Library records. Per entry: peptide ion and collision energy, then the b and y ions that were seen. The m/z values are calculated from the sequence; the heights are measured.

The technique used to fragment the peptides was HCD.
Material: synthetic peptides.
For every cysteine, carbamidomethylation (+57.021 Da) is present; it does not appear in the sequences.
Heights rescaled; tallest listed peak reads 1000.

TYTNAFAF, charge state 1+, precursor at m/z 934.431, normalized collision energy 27
166.09 -- 20 y1
237.12 -- 270 y2
265.12 -- 300 b2
366.17 -- 140 b3
384.19 -- 90 y3
455.23 -- 40 y4
480.21 -- 140 b4
551.25 -- 1000 b5
569.27 -- 60 y5
670.32 -- 190 y6
698.31 -- 350 b6
769.35 -- 240 b7

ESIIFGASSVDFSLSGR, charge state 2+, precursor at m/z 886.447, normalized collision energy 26
217.08 -- 110 b2
319.17 -- 190 y3
330.17 -- 530 b3
443.25 -- 270 b4
665.33 -- 130 y13(2+)
666.36 -- 280 y6
781.38 -- 250 y7
880.45 -- 170 y8
967.48 -- 350 y9
1054.52 -- 530 y10
1125.55 -- 220 y11
1182.57 -- 1000 y12
1329.64 -- 980 y13
1442.73 -- 220 y14

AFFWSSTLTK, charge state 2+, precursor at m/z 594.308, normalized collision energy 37
147.11 -- 110 y1
219.11 -- 690 b2
248.16 -- 390 y2
361.24 -- 200 y3
366.18 -- 80 b3
462.29 -- 160 y4
549.32 -- 260 y5
552.26 -- 20 b4
636.36 -- 1000 y6
822.44 -- 660 y7
969.50 -- 340 y8

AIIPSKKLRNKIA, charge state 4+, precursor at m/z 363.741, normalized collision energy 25
185.13 -- 70 b2
385.58 -- 720 y10(3+)
417.27 -- 30 b11(3+)
421.78 -- 10 y7(2+)
423.28 -- 370 y11(3+)
460.97 -- 10 y12(3+)
485.83 -- 40 y8(2+)
529.35 -- 140 y9(2+)
577.87 -- 1000 y10(2+)
634.41 -- 20 y11(2+)
714.46 -- 10 y6
842.56 -- 20 y7

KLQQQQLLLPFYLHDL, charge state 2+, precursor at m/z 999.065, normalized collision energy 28
242.19 -- 30 b2
370.24 -- 80 b3
384.19 -- 700 y3
490.80 -- 20 b8(2+)
497.27 -- 230 y4
595.87 -- 40 b10(2+)
626.36 -- 60 b5
660.34 -- 160 y5
669.40 -- 30 b11(2+)
750.93 -- 40 b12(2+)
754.42 -- 80 b6
814.45 -- 30 y13(2+)
867.50 -- 220 b7
876.00 -- 270 b14(2+)
878.48 -- 40 y14(2+)
904.46 -- 1000 y7
933.52 -- 590 b15(2+)
935.02 -- 20 y15(2+)
980.59 -- 340 b8
1017.54 -- 300 y8
1093.67 -- 870 b9
1130.62 -- 120 y9
1243.71 -- 70 y10
1337.79 -- 50 b11
1371.77 -- 40 y11
1500.86 -- 40 b12
1613.94 -- 20 b13

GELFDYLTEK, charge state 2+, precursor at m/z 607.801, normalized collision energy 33
147.11 -- 150 y1
187.07 -- 860 b2
276.16 -- 100 y2
300.16 -- 320 b3
377.20 -- 450 y3
447.22 -- 10 b4
458.23 -- 30 y7(2+)
490.29 -- 170 y4
514.77 -- 30 y8(2+)
562.25 -- 10 b5
653.35 -- 370 y5
768.38 -- 840 y6
915.45 -- 1000 y7
1028.53 -- 340 y8

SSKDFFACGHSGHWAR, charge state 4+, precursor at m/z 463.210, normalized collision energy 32
175.07 -- 70 b2
175.12 -- 290 y1
246.16 -- 260 y2
284.14 -- 60 y7(3+)
285.15 -- 100 y4(2+)
303.17 -- 20 b3
313.66 -- 20 y5(2+)
356.49 -- 120 y9(3+)
356.67 -- 20 b6(2+)
357.18 -- 100 y6(2+)
380.17 -- 50 y10(3+)
418.19 -- 230 b4
425.71 -- 450 y7(2+)
429.19 -- 40 y11(3+)
432.24 -- 530 y3
454.22 -- 440 y8(2+)
516.56 -- 10 y13(3+)
534.23 -- 860 y9(2+)
559.26 -- 40 y14(3+)
565.26 -- 490 b5
569.29 -- 140 y4
569.75 -- 830 y10(2+)
626.32 -- 490 y5
643.29 -- 310 y11(2+)
712.33 -- 190 b6
713.35 -- 1000 y6
716.82 -- 70 y12(2+)
774.33 -- 70 y13(2+)
783.37 -- 50 b7
850.41 -- 120 y7
907.43 -- 200 y8
1067.46 -- 40 y9
1138.50 -- 20 y10

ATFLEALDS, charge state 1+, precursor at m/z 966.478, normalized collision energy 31
173.09 -- 114 b2
221.08 -- 171 y2
320.16 -- 886 b3
334.16 -- 57 y3
405.20 -- 86 y4
433.24 -- 800 b4
562.29 -- 857 b5
633.32 -- 1000 b6
746.41 -- 143 b7

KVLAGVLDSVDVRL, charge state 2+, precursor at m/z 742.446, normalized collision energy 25
228.17 -- 140 b2
288.20 -- 50 y2
341.25 -- 130 b3
387.27 -- 1000 y3
412.29 -- 200 b4
469.31 -- 50 b5
502.30 -- 50 y4
568.38 -- 250 b6
572.32 -- 10 y11(2+)
601.37 -- 30 y5
628.86 -- 60 y12(2+)
676.90 -- 90 b13(2+)
678.40 -- 40 y13(2+)
681.47 -- 130 b7
688.40 -- 260 y6
796.49 -- 180 b8
803.43 -- 230 y7
883.52 -- 20 b9
916.51 -- 390 y8
982.59 -- 20 b10
1015.58 -- 90 y9
1072.60 -- 410 y10
1097.62 -- 530 b11
1143.64 -- 310 y11
1196.69 -- 30 b12
1256.72 -- 330 y12
1355.79 -- 80 y13